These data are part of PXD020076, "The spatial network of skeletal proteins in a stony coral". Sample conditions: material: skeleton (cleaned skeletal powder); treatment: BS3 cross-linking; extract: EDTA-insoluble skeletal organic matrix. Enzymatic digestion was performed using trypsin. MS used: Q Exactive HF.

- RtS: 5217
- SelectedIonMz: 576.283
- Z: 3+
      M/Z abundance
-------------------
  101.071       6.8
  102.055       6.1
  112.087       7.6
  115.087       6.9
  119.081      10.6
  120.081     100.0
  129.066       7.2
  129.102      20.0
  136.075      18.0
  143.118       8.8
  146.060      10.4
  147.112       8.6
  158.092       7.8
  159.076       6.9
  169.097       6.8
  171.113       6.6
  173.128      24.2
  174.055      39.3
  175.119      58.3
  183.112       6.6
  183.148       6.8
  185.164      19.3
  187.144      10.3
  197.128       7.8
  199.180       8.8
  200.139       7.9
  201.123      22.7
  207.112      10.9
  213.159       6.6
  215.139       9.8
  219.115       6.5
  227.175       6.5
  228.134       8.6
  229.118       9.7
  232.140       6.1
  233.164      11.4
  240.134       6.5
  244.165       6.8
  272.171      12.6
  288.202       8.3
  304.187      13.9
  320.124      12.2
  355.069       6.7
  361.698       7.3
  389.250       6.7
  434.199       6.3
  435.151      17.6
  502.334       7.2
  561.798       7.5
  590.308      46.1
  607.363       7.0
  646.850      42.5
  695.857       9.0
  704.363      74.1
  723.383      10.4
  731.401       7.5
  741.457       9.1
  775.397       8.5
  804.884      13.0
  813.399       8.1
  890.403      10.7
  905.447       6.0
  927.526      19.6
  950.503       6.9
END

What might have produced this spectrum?
TW[Dioxidation]DLGSLAEDRYLR
Est. probability: 90%

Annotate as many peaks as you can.
y12²⁺ = 704.363, y1 = 175.119, y10²⁺ = 590.308, y11²⁺ = 646.850, imm(Y) = 136.075, b3 = 435.151, y4²⁺ = 304.187, y13-NH3²⁺ = 804.884, b2 = 320.124, y2 = 288.202, y13²⁺ = 813.399, y1-NH3 = 158.092, imm(R-NH3) = 112.087, y9²⁺ = 561.798, y5²⁺ = 361.698, y4 = 607.363, imm(E) = 102.055, y7-NH3 = 905.447

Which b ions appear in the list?
b2 and b3.

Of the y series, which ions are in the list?
y1, y2, y4, y5, y9, y10, y11, y12 and y13.

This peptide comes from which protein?
CUB domain-containing protein (AWC38_SpisGene1633, A0A2B4SXD0), residues 166 to 179.